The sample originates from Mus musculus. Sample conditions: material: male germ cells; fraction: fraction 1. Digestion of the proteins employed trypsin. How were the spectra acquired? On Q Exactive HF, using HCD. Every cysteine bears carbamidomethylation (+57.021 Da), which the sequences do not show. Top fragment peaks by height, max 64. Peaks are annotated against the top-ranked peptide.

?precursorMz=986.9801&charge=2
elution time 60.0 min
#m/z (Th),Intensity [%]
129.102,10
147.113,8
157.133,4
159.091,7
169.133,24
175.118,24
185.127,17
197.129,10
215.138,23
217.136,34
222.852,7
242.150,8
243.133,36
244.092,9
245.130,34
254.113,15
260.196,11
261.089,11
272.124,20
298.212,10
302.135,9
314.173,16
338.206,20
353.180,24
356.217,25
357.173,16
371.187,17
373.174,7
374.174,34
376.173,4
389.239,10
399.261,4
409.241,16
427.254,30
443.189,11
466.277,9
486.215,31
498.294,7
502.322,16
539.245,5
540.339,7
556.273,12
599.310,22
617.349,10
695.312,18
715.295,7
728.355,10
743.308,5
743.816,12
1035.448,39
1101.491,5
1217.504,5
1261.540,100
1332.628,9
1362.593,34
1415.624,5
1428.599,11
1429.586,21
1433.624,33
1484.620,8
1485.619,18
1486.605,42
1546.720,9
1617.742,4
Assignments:
175.118 → y1
695.312 → y6
1035.448 → y10
1261.540 → y12
1362.593 → y13
1433.624 → y14
1546.720 → y15
1617.742 → y16
243.133 → b2
356.217 → b3
427.254 → b4
540.339 → b5
1415.624 → y14-H2O
338.206 → b3-H2O
409.241 → b4-H2O
215.138 → a2
399.261 → a4
244.092 → int. AGD
298.212 → int. LLA
Match: ELLALATPEPAGDCSSVSR, high
Elemental formula: C82H137N23O31S; Precursor mass error: -5.8 ppm; Share of listed intensity explained: 41%; Bonds covered: 9 of 18; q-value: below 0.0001; Measured neutral mass: 1971.946 Da; Stretches of unproven order: E1-L2, P8-E9, P10-D13, C14-S18